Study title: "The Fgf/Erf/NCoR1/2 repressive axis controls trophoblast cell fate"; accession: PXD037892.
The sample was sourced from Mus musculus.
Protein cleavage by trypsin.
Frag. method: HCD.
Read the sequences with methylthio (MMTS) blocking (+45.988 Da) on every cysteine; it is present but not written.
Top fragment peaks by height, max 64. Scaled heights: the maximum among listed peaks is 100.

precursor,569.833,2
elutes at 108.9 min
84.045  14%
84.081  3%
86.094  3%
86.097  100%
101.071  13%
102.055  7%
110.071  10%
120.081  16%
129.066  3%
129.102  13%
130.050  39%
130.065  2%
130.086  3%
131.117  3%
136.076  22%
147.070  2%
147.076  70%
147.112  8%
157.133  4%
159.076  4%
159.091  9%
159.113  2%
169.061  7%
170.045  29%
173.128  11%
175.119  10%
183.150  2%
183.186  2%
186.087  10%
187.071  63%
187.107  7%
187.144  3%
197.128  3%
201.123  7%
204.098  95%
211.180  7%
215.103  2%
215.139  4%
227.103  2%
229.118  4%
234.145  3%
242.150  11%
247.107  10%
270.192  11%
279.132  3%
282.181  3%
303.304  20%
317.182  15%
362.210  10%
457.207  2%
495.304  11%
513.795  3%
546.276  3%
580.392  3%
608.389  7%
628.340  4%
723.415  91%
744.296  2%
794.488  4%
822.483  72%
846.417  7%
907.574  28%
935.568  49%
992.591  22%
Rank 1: RLPGAIDVIGQ 0.99
Modified residues: none
Calculated mass: 1137.6506 Da
Intensity explained: 75%
Cleavages seen: 7 of 10
Protein: Pre-mRNA 3'-end-processing factor FIP1 (Fip1l1, Q9D824)
Protein positions: 285-295
Observed mass: 1137.651 Da
Specificity: one end was not made by the enzyme
Order taken from the database: R1-L2, P3-A5
Ion assignments:
m/z 84.045: immonium Q-NH3
m/z 86.097: immonium L/I
m/z 101.071: immonium Q
m/z 129.066: y1-H2O
m/z 130.050: y1-NH3
m/z 147.076: y1
m/z 186.087: y2-H2O
m/z 187.071: y2-NH3
m/z 187.107: int(DV-CO)
m/z 201.123: int(ID-CO)
m/z 204.098: y2
m/z 215.103: int(DV)
m/z 229.118: int(ID)
m/z 242.150: int(GAI)
m/z 270.192: b2
m/z 317.182: y3
m/z 362.210: b7^2
m/z 495.304: b5
m/z 580.392: a6
m/z 608.389: b6
m/z 723.415: b7
m/z 794.488: a8
m/z 822.483: b8
m/z 907.574: a9
m/z 935.568: b9
m/z 992.591: b10